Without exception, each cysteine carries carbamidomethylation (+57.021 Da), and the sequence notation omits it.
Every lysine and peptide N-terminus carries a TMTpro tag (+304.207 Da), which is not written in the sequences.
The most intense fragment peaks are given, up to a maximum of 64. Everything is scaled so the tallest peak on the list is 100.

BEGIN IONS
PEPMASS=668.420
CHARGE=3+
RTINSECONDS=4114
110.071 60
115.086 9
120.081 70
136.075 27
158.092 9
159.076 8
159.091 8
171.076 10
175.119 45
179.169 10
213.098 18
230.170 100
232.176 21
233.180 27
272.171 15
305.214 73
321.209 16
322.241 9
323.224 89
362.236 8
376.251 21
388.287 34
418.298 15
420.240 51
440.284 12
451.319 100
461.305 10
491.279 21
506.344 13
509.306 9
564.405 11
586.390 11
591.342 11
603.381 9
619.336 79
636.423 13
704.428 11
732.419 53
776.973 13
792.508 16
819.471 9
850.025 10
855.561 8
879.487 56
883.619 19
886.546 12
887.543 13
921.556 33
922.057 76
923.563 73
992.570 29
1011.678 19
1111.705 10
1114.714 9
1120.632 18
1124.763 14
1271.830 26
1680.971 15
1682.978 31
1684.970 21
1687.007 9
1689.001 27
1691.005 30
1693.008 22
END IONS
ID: DAQIFIQKK (0.65); DAQLFIQKK (0.30)
Leucine and isoleucine cannot be told apart here.
Observed mass: 2002.238 Da
Marked peaks for the leading candidate: imm. F (120.081) | whole tag (305.214) | b1 (420.240) | y1 (451.319) | b2 (491.279) | y3++ (506.344) | a3 (591.342) | b3 (619.336) | y5++ (636.423) | a4 (704.428) | b4 (732.419) | b8++ (776.973) | y8++ (792.508) | b5 (879.487) | y2 (883.619) | b6 (992.570) | y3 (1011.678) | b7 (1120.632) | y4 (1124.763) | y5 (1271.830)

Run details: This sample is of Homo sapiens origin. enzyme=trypsin. Peptides were fragmented with HCD and the spectra were recorded on Orbitrap Exploris 480.